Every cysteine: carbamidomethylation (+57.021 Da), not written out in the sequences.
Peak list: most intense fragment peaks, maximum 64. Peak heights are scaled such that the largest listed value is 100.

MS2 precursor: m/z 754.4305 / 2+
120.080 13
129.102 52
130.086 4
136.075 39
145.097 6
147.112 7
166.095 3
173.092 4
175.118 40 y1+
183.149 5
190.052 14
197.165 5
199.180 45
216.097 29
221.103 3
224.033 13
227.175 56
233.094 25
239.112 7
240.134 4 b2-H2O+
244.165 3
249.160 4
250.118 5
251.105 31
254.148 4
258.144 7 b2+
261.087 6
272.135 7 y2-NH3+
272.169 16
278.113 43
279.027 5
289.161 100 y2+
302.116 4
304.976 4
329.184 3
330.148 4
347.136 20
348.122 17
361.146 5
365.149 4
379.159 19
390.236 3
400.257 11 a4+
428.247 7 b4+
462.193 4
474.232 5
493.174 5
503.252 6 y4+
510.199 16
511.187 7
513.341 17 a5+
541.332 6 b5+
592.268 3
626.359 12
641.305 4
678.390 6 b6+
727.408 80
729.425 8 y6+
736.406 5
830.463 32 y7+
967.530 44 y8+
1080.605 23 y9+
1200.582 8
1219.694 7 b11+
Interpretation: KEGIIHTLIVDNR
Certainty: 0.99
Elemental formula: C66H114N20O20 | Theoretical neutral mass: 1506.8518 Da | Precursor mass error: -3.6 ppm | Bond coverage: 8 of 12 | From protein: Fas apoptotic inhibitory molecule 1 (Faim, Q9WUD8) | Protein positions: 160-172 | Species: Mus musculus

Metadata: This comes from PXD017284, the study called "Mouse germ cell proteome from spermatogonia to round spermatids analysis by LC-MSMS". The biological material was derived from Mus musculus. The sample: material: male germ cells; fraction: fraction 3. For digestion, trypsin was used. Peptides were fragmented with HCD and the spectra were recorded on Q Exactive HF.